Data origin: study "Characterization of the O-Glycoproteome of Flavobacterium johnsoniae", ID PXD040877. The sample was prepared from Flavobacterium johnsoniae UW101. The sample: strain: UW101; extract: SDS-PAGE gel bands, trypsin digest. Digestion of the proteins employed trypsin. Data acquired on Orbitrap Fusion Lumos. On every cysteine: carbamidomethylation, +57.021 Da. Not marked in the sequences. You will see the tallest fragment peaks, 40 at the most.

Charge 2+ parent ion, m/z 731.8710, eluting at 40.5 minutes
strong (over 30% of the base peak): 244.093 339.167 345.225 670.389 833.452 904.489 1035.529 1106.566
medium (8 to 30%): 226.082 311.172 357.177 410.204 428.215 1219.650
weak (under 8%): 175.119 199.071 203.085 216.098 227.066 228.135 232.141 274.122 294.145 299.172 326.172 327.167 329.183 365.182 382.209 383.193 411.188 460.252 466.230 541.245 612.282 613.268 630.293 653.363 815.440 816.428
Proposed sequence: ENLAMAYPLDLGR 0.99
PTMs: none | Formula: C64H103N17O20S | Theoretical neutral mass: 1461.7286 Da | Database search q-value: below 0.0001 | Protein match: Uncharacterized protein (Fjoh_0609, A5FMC3) | Position in protein: 232-244 | Organism: Flavobacterium johnsoniae
Identified fragments: y1 at 175.119 | y2 at 232.141 | y3 at 345.225 | y4 at 460.252 | y6 at 670.389 | y7 at 833.452 | y8 at 904.489 | y9 at 1035.529 | y10 at 1106.566 | y11 at 1219.650 | b2 at 244.093 | b3 at 357.177 | b4 at 428.215 | b6 at 630.293 | y6-NH3 at 653.363 | y7-H2O at 815.440 | y7-NH3 at 816.428 | b2-H2O at 226.082 | b2-NH3 at 227.066 | b3-H2O at 339.167 | b4-H2O at 410.204 | b4-NH3 at 411.188 | b5-H2O at 541.245 | b6-H2O at 612.282 | b6-NH3 at 613.268 | a2 at 216.098 | a3 at 329.183 | AM internal at 203.085 | NL internal at 228.135 | AMA internal at 274.122 | NLA internal at 299.172 | PLD internal at 326.172